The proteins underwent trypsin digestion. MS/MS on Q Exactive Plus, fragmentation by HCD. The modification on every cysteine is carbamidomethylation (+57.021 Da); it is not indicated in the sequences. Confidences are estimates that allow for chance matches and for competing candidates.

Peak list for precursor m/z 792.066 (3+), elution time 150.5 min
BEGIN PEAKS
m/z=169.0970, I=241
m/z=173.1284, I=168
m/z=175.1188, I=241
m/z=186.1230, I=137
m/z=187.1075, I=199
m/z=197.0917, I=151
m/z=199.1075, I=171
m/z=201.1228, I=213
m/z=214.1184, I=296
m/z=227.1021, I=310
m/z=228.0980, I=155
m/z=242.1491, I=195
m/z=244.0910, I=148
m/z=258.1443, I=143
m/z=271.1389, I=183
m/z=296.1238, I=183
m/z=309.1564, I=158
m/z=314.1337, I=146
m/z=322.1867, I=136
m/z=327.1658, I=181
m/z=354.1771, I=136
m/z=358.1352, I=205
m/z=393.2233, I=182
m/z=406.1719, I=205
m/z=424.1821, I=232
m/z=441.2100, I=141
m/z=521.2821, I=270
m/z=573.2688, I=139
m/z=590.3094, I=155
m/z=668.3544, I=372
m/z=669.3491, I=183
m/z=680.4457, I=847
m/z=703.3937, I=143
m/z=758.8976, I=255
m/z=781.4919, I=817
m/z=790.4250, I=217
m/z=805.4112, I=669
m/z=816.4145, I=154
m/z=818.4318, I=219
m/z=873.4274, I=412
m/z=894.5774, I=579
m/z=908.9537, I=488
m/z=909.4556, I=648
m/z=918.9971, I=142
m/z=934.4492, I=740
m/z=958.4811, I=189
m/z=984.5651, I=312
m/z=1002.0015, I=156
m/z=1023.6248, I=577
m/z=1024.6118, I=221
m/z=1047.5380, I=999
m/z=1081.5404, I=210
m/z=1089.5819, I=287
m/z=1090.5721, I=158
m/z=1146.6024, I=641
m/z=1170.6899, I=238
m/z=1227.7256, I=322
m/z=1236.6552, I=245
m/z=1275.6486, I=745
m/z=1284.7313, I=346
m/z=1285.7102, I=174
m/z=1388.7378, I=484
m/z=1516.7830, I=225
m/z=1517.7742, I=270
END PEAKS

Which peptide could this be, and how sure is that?
VNGTSVANDGALEVLEHFQAFR
Chance of being right: 99%

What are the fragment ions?
y8	1047.5380
y10	1275.6486
y7	934.4492
y6	805.4112
y16++ iso1	909.4556
y9	1146.6024
y16++	908.9537
y11	1388.7378
y15++	873.4274
y5	668.3544
b2	214.1184
y4	521.2821
y13 iso1	1517.7742
y13++	758.8976
SV-H2O internal	169.0970
y1	175.1188
y13	1516.7830
b12-H2O	1081.5404
ANDG internal	358.1352
SV internal	187.1075
GAL internal	242.1491
y17++	958.4811
b3	271.1389
y3	393.2233
y18++	1002.0015
y14++	816.4145
b2-NH3	197.0917
DGA internal	244.0910
SVA internal	258.1443
b5-H2O	441.2100
a2	186.1230
y2	322.1867
b4-H2O	354.1771

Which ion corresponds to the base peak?
m/z: 1047.5380 | Ion: y8 | Description: the last 8 residues (LEHFQAFR), charge 1+

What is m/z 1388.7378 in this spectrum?
Peak m/z 1388.7378 -> y11: the last 11 residues (LEVLEHFQAFR), charge 1+.